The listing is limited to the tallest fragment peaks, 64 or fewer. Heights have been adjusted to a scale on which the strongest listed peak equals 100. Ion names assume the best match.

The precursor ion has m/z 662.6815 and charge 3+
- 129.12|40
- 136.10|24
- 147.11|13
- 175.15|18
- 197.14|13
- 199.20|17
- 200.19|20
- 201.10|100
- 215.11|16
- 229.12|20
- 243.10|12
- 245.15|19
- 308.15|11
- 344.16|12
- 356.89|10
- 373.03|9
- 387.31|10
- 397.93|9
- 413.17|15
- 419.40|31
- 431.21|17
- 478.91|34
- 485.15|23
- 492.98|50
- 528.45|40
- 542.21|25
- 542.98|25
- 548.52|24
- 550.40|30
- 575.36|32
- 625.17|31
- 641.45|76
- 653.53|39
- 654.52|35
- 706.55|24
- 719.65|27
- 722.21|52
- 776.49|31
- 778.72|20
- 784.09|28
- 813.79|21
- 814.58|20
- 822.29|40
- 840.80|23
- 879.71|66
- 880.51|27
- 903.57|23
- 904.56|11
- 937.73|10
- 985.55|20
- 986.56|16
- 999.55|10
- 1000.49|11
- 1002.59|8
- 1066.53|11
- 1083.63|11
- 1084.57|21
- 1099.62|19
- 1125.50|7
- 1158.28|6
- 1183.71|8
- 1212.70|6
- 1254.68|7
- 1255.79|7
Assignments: 201.10 a2+, 229.12 b2+, 243.10 y2-H2O+, 344.16 b3+, 413.17 b4-H2O+, 419.40 b7++, 431.21 b4+, 492.98 b8++, 542.21 b9++, 548.52 y14+++, 575.36 y5+ or y10++, 653.53 y11++, 706.55 b12++, 722.21 y12++, 778.72 y13++, 822.29 y14++, 879.71 y15++, 903.57 y8+, 904.56 y8+ M+1, 985.55 y9-NH3+, 986.56 y9-NH3+ M+1, 1002.59 y9+, 1083.63 b9+
Ranked matches:
#1 DLDSLHRFVLSQAKDEL (high, 99%)
Elemental formula: C87H140N24O29 | Calculated monoisotopic mass: 1985.0218 Da | Precursor error: +0.4 ppm | Matched intensity: 45% | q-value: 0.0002 | Organism: Homo sapiens | Stretches of unproven order: D1-L2, L10-Q12, A13-L17

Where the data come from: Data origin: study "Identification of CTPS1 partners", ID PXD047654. Organism: Homo sapiens. Digestion: trypsin. Mass spectrometer: Orbitrap Fusion. Fragmentation method: HCD. Low-resolution MS/MS; allow 0.5 m/z on fragment masses.